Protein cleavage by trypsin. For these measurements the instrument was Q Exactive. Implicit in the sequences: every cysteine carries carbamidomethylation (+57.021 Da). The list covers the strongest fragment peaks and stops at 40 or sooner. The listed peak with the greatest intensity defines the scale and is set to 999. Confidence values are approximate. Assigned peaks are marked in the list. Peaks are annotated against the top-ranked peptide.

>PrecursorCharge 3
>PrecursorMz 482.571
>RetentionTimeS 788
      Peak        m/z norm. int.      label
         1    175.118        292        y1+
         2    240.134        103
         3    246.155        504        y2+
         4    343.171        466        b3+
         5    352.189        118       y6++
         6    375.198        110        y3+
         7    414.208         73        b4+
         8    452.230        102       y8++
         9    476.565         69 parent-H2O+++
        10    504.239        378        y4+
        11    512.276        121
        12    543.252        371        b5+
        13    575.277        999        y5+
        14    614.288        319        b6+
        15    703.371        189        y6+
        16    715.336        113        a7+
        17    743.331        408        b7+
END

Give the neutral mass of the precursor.
Subtract 1.00728 from the m/z and multiply the result by 3: 1444.691 Da.

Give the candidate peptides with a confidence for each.
1) RAN[+0.9840]AEAEKAEEAR - 98%